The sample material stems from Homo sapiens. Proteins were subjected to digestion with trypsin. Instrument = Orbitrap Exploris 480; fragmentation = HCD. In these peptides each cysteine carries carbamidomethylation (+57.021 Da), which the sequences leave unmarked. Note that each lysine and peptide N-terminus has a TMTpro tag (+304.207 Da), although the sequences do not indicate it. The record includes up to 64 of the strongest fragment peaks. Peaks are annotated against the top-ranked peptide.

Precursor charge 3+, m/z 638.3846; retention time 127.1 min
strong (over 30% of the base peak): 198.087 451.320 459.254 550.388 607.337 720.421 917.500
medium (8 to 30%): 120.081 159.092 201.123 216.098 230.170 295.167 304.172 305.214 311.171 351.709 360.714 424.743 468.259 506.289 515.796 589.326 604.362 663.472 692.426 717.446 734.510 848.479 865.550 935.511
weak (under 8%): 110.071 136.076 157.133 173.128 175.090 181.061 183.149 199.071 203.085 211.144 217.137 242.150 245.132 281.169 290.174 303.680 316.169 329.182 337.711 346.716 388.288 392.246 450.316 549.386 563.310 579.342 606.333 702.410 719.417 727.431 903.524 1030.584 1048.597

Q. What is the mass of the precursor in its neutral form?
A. With 1.00728 as the proton mass, (m/z − 1.00728) × 3 = 1912.132 Da.

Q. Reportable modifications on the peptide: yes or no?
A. No.

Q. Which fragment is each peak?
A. 607.34 b(3); 720.42 b(4); 550.39 y(2); 451.32 y(1); 917.50 b(6)-H2O; 198.09 NT-H2O internal; 663.47 y(3); 935.51 b(6); 589.33 b(3)-H2O; 734.51 y(4); 848.48 b(5); 506.29 b(2); 865.55 y(5); 692.43 a(4); 305.21 cleaved tag; 201.12 SI internal; 216.10 NT internal; 311.17 NTI-H2O internal; 203.09 MA internal; 702.41 b(4)-H2O; 579.34 a(3); 173.13 SI-CO internal; 392.25 b(1); 316.17 IMA internal; 1048.60 b(7); 1030.58 b(7)-H2O; 175.09 MA-CO internal; 242.15 IQ internal; 217.14 IM-CO internal; 329.18 NTI internal; 245.13 IM internal

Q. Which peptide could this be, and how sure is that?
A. SNTIQSIMAIVK
ID confidence: 99%
Alternative assignments: -